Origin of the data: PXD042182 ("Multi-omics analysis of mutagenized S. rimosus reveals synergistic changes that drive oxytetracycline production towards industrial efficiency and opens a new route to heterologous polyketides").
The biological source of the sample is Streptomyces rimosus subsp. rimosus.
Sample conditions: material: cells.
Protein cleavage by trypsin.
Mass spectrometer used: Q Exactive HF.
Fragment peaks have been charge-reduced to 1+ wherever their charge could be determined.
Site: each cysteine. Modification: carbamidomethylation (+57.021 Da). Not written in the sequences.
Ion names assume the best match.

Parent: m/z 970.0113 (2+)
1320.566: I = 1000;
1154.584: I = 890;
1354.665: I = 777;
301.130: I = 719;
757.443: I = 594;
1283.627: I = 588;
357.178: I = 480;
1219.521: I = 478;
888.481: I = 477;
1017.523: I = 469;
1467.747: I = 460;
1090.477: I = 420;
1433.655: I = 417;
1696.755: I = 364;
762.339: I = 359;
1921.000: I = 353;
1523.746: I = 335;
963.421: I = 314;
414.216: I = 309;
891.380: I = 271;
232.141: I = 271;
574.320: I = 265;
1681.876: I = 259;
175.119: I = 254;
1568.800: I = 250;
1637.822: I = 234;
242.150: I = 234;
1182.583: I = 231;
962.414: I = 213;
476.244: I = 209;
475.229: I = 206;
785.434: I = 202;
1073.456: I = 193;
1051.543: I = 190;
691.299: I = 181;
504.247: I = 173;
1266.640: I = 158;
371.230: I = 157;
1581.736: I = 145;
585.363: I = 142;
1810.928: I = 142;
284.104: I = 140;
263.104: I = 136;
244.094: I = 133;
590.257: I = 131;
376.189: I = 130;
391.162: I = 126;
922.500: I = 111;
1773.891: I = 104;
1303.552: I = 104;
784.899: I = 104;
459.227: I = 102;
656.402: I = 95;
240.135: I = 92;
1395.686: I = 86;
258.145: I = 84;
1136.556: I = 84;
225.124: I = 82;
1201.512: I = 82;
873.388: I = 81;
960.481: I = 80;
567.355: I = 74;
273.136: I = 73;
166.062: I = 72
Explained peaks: 175.119 [y1 +R] | 757.443 [y7] | 888.481 [y8 +M] | 1017.523 [y9 +E] | 1154.584 [y10 +H] | 1283.627 [y11 +E] | 1354.665 [y12 +A] | 1467.747 [y13 +L] | 1568.800 [y14 +T] | 784.899 [y14 2+] | 1681.876 [y15 +I] | 1810.928 [y16 +E] | 258.145 [b2 +KE] | 371.230 [b3 +I] | 585.363 [b5 +TL] | 656.402 [b6 +A] | 922.500 [b8 +EH] | 1051.543 [b9 +E] | 1182.583 [b10 +M] | 240.135 [b2-H2O] | 567.355 [b5-H2O]
Leading candidate: KEITLAEHEMPGLMAIR
Estimated probability: 99%
Modifications: none; Molecular formula: C84H143N23O25S2; Calculated mass: 1938.0067 Da; Mass error: +0.7 ppm; Matched intensity: 39%; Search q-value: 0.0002; Measured neutral mass: 1938.008 Da; Order not shown by the fragments: P11-I16